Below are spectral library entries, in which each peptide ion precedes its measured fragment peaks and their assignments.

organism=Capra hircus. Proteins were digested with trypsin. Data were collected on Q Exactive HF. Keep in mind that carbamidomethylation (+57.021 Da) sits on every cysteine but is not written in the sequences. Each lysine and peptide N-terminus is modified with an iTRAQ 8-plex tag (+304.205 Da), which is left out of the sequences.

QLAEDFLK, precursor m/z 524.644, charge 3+
pic 101.071 / 7 Q immonium; pic 102.055 / 11 E immonium; pic 103.054 / 4; pic 107.788 / 2; pic 110.071 / 4; pic 129.102 / 6; pic 130.065 / 3; pic 130.086 / 6; pic 133.043 / 7; pic 136.076 / 5
pic 139.086 / 6; pic 141.092 / 13; pic 143.108 / 7; pic 145.100 / 10; pic 147.109 / 21; pic 149.116 / 7; pic 153.107 / 18; pic 155.082 / 3; pic 157.097 / 5; pic 157.134 / 3 int(LA-CO)
pic 159.104 / 8; pic 161.621 / 4; pic 163.110 / 5; pic 165.118 / 3; pic 170.956 / 2; pic 171.141 / 3; pic 173.092 / 5 int(AE-CO); pic 183.112 / 3; pic 183.149 / 4; pic 185.128 / 6 int(LA)
pic 186.105 / 2; pic 201.087 / 10 int(AE); pic 201.182 / 27; pic 203.140 / 4; pic 203.183 / 26; pic 205.190 / 13; pic 213.115 / 3; pic 215.122 / 4; pic 217.136 / 10; pic 219.192 / 21
pic 221.194 / 19; pic 223.176 / 2; pic 223.200 / 12; pic 227.066 / 7 int(ED-H2O); pic 227.433 / 6; pic 233.164 / 3; pic 235.108 / 14; pic 245.077 / 8 int(ED); pic 273.681 / 4; pic 304.224 / 2
pic 305.209 / 17 whole tag; pic 316.115 / 9; pic 322.235 / 4; pic 323.220 / 3; pic 328.128 / 3; pic 362.230 / 5; pic 388.289 / 2; pic 405.272 / 8 a1; pic 418.292 / 7; pic 432.266 / 2
pic 433.191 / 5; pic 433.266 / 100 b1; pic 450.315 / 2; pic 451.313 / 88 y1; pic 508.339 / 3; pic 517.364 / 2; pic 518.361 / 11 a2; pic 529.325 / 3 b2-NH3; pic 546.351 / 43 b2; pic 564.399 / 27 y2
pic 600.359 / 2 b3-NH3; pic 605.330 / 6; pic 617.387 / 17 b3; pic 711.470 / 5 y3; pic 718.460 / 4; pic 724.403 / 5; pic 746.435 / 8 b4; pic 747.423 / 2; pic 844.437 / 2 b5-NH3; pic 861.456 / 37 b5
pic 980.529 / 3
Est. probability: 99%

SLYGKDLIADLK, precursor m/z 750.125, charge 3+
pic 105.512 / 2; pic 110.071 / 6; pic 129.103 / 4; pic 131.090 / 3; pic 136.076 / 6 Y immonium; pic 139.087 / 10; pic 141.091 / 15; pic 141.103 / 9; pic 143.108 / 6; pic 145.101 / 13
pic 145.538 / 2; pic 147.109 / 30; pic 149.117 / 10; pic 157.098 / 4; pic 159.104 / 10; pic 163.111 / 12; pic 164.217 / 2; pic 165.117 / 5; pic 171.347 / 3; pic 183.113 / 3
pic 188.111 / 4; pic 190.153 / 2; pic 201.124 / 2; pic 201.183 / 49; pic 203.184 / 40; pic 205.191 / 21; pic 219.151 / 2; pic 219.193 / 26; pic 221.194 / 23; pic 221.639 / 4
pic 223.201 / 10; pic 227.413 / 3; pic 227.436 / 3; pic 271.172 / 3; pic 272.107 / 3; pic 276.213 / 2; pic 281.802 / 2; pic 300.157 / 2; pic 304.224 / 2; pic 305.209 / 17 whole tag
pic 323.223 / 2; pic 345.210 / 4; pic 362.230 / 2; pic 364.242 / 4 a1; pic 374.230 / 12; pic 383.188 / 3; pic 385.194 / 3; pic 392.239 / 19 b1; pic 405.275 / 6; pic 433.268 / 39
pic 442.267 / 6; pic 451.316 / 15 y1; pic 452.313 / 3; pic 468.228 / 3; pic 477.328 / 5 a2; pic 487.314 / 4 b2-H2O; pic 490.289 / 40; pic 505.326 / 12 b2; pic 506.318 / 3; pic 533.336 / 4
pic 558.343 / 3; pic 564.398 / 18 y2; pic 575.378 / 37; pic 586.355 / 3; pic 603.373 / 100; pic 605.347 / 3; pic 636.871 / 26 b6^2+; pic 640.393 / 5 a3; pic 642.424 / 4; pic 658.423 / 4
pic 659.400 / 5; pic 668.390 / 9 b3; pic 679.424 / 10 y3; pic 686.410 / 45; pic 693.417 / 10 b7^2+; pic 725.412 / 6 b4; pic 742.443 / 6; pic 760.428 / 2; pic 842.991 / 8 b10^2+; pic 853.502 / 3
pic 863.539 / 3 y5; pic 881.487 / 3; pic 968.532 / 13; pic 972.570 / 5; pic 976.633 / 5 y6; pic 1017.595 / 2; pic 1052.538 / 3; pic 1053.603 / 4; pic 1054.565 / 3; pic 1081.608 / 5
pic 1194.692 / 3; pic 1380.770 / 4; pic 1639.957 / 3
Est. probability: 99%

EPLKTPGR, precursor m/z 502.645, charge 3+
pic 101.071 / 6; pic 110.071 / 10; pic 112.087 / 15 R-NH3 immonium; pic 128.062 / 6; pic 132.068 / 5; pic 139.087 / 13; pic 141.092 / 19; pic 143.081 / 7; pic 143.104 / 13; pic 145.101 / 30
pic 147.109 / 23; pic 149.116 / 13; pic 153.108 / 24; pic 155.082 / 10; pic 157.096 / 15; pic 157.111 / 5; pic 158.092 / 12 y1-NH3; pic 159.104 / 23; pic 163.111 / 29; pic 165.117 / 11
pic 171.077 / 5; pic 172.108 / 8; pic 175.119 / 66 y1; pic 182.093 / 7; pic 183.150 / 7; pic 200.103 / 5; pic 201.180 / 55; pic 203.184 / 42; pic 205.190 / 27; pic 211.144 / 5
pic 215.114 / 4 y2-NH3; pic 219.191 / 22; pic 221.194 / 17; pic 223.201 / 13; pic 227.425 / 5; pic 232.141 / 5 y2; pic 269.125 / 6; pic 269.162 / 7; pic 286.151 / 7; pic 304.225 / 8
pic 305.209 / 21; pic 312.166 / 27 y3-NH3; pic 323.220 / 5; pic 329.194 / 32 y3; pic 331.144 / 5; pic 362.229 / 19; pic 376.246 / 6; pic 386.215 / 7; pic 388.282 / 7; pic 405.270 / 10
pic 406.257 / 12 a1; pic 413.216 / 4 y4-NH3; pic 430.241 / 21 y4; pic 433.266 / 25; pic 434.251 / 100 b1; pic 451.315 / 6; pic 461.296 / 5; pic 467.238 / 5; pic 476.305 / 5; pic 484.260 / 12
pic 485.247 / 8; pic 488.311 / 7 y6^2+; pic 495.284 / 5; pic 504.305 / 22; pic 514.828 / 5; pic 536.841 / 44 y7^2+; pic 538.846 / 7 b4^2+; pic 561.324 / 35; pic 574.383 / 5; pic 588.315 / 10
pic 592.357 / 9; pic 601.363 / 18; pic 612.345 / 5; pic 632.341 / 5; pic 637.359 / 8; pic 644.382 / 10 b3; pic 670.395 / 4; pic 671.400 / 6; pic 674.407 / 5; pic 679.409 / 5
pic 680.407 / 5; pic 726.469 / 5; pic 768.473 / 31; pic 847.464 / 5; pic 854.492 / 5; pic 862.523 / 7; pic 879.507 / 7; pic 897.512 / 8; pic 924.566 / 9; pic 926.569 / 13
pic 930.577 / 10; pic 932.584 / 4; pic 981.533 / 6; pic 983.546 / 4; pic 1053.604 / 5; pic 1055.622 / 9; pic 1059.622 / 5; pic 1072.678 / 25 y7; pic 1201.723 / 14; pic 1202.708 / 4
Est. probability: 99%

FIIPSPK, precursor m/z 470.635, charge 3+
pic 101.071 / 2; pic 102.055 / 8; pic 127.087 / 2; pic 129.066 / 8; pic 129.102 / 4; pic 130.087 / 3; pic 133.042 / 2; pic 139.087 / 7; pic 141.092 / 12; pic 145.100 / 11
pic 147.110 / 16; pic 149.116 / 9; pic 153.108 / 10; pic 157.097 / 23; pic 159.104 / 4; pic 163.111 / 3; pic 167.082 / 7; pic 171.076 / 16; pic 182.612 / 13; pic 185.092 / 11
pic 187.145 / 7; pic 189.087 / 17; pic 196.146 / 3; pic 197.129 / 4; pic 199.101 / 3; pic 201.124 / 6; pic 201.182 / 11; pic 203.184 / 14; pic 205.191 / 10; pic 211.106 / 2
pic 213.114 / 4; pic 214.155 / 7; pic 215.140 / 4; pic 217.082 / 41; pic 219.192 / 10; pic 221.195 / 15; pic 223.201 / 5; pic 224.131 / 4; pic 227.412 / 10; pic 227.443 / 4
pic 229.119 / 3; pic 231.126 / 2; pic 233.130 / 2; pic 274.687 / 34 y2^2+; pic 280.201 / 13; pic 284.160 / 3; pic 303.193 / 5; pic 304.219 / 2; pic 305.205 / 19; pic 306.188 / 4
pic 330.168 / 4; pic 353.724 / 4; pic 364.215 / 6; pic 404.280 / 8; pic 419.254 / 4; pic 424.279 / 17 a1; pic 436.255 / 4; pic 447.290 / 7; pic 451.315 / 39 y1; pic 452.274 / 100 b1
pic 466.332 / 6; pic 510.232 / 4; pic 510.322 / 57; pic 532.335 / 8; pic 537.366 / 7 a2; pic 548.367 / 31 y2; pic 552.360 / 6; pic 564.355 / 3; pic 565.360 / 44 b2; pic 567.380 / 12
pic 593.359 / 12; pic 611.368 / 41; pic 621.348 / 4; pic 635.397 / 5 y3; pic 645.386 / 9; pic 678.447 / 6 b3; pic 706.443 / 3; pic 724.457 / 7; pic 732.452 / 6 y4; pic 1312.344 / 2
Est. probability: 98%